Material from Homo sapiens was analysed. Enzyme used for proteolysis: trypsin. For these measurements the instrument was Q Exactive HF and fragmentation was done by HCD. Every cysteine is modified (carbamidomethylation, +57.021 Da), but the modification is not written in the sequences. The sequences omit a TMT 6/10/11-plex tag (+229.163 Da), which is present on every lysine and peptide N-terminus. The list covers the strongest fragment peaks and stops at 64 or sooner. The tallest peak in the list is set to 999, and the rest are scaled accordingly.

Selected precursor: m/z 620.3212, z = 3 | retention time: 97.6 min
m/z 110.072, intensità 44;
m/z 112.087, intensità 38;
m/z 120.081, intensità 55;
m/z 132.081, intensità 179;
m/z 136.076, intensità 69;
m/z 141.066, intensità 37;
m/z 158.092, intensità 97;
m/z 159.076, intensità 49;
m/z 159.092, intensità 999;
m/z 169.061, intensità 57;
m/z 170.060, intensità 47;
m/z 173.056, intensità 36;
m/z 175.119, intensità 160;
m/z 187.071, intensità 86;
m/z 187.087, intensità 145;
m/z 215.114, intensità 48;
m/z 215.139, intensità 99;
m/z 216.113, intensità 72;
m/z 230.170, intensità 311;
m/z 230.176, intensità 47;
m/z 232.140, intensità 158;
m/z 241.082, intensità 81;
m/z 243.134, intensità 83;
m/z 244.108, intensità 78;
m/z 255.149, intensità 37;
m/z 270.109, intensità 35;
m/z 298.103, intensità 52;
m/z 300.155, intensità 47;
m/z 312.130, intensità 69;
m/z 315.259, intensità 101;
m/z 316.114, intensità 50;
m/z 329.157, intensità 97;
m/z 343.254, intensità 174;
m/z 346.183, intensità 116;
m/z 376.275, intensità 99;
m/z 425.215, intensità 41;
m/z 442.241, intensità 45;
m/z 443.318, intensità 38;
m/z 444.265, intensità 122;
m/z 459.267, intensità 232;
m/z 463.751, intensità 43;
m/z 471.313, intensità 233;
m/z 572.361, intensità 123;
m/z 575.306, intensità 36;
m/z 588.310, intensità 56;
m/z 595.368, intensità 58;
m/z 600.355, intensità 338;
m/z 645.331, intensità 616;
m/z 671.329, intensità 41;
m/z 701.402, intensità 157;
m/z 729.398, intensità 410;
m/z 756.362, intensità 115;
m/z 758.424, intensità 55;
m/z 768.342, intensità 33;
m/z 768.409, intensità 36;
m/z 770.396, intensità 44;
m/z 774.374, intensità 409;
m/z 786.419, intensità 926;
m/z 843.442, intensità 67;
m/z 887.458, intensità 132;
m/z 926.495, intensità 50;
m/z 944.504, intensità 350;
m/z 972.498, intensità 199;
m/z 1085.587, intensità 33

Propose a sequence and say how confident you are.
LQEEGWLEGELNGR [99%]

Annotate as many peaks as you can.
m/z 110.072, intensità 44 ?;
m/z 112.087, intensità 38 immonium R-NH3;
m/z 120.081, intensità 55 ?;
m/z 132.081, intensità 179 ?;
m/z 136.076, intensità 69 ?;
m/z 141.066, intensità 37 ?;
m/z 158.092, intensità 97 y1-NH3;
m/z 159.076, intensità 49 internal EG-CO;
m/z 159.092, intensità 999 immonium W;
m/z 169.061, intensità 57 internal EG-H2O;
m/z 170.060, intensità 47 ?;
m/z 173.056, intensità 36 ?;
m/z 175.119, intensità 160 y1;
m/z 187.071, intensità 86 internal EG;
m/z 187.087, intensità 145 ?;
m/z 215.114, intensità 48 y2-NH3;
m/z 215.139, intensità 99 internal LE-CO;
m/z 216.113, intensità 72 internal GW-CO;
m/z 230.170, intensità 311 tag ion;
m/z 230.176, intensità 47 ?;
m/z 232.140, intensità 158 y2;
m/z 241.082, intensità 81 ?;
m/z 243.134, intensità 83 internal LE;
m/z 244.108, intensità 78 internal GW;
m/z 255.149, intensità 37 ?;
m/z 270.109, intensità 35 ?;
m/z 298.103, intensità 52 internal EEG-H2O;
m/z 300.155, intensità 47 internal LEG;
m/z 312.130, intensità 69 ?;
m/z 315.259, intensità 101 a1;
m/z 316.114, intensità 50 internal EEG;
m/z 329.157, intensità 97 y3-NH3;
m/z 343.254, intensità 174 b1;
m/z 346.183, intensità 116 y3;
m/z 376.275, intensità 99 ?;
m/z 425.215, intensità 41 ?;
m/z 442.241, intensità 45 y4-NH3;
m/z 443.318, intensità 38 a2;
m/z 444.265, intensità 122 ?;
m/z 459.267, intensità 232 y4;
m/z 463.751, intensità 43 ?;
m/z 471.313, intensità 233 b2;
m/z 572.361, intensità 123 a3;
m/z 575.306, intensità 36 ?;
m/z 588.310, intensità 56 y5;
m/z 595.368, intensità 58 ?;
m/z 600.355, intensità 338 b3;
m/z 645.331, intensità 616 y6;
m/z 671.329, intensità 41 ?;
m/z 701.402, intensità 157 a4;
m/z 729.398, intensità 410 b4;
m/z 756.362, intensità 115 y7-H2O;
m/z 758.424, intensità 55 a5;
m/z 768.342, intensità 33 ?;
m/z 768.409, intensità 36 b5-H2O;
m/z 770.396, intensità 44 ?;
m/z 774.374, intensità 409 y7;
m/z 786.419, intensità 926 b5;
m/z 843.442, intensità 67 ?;
m/z 887.458, intensità 132 y8;
m/z 926.495, intensità 50 ?;
m/z 944.504, intensità 350 a6;
m/z 972.498, intensità 199 b6;
m/z 1085.587, intensità 33 b7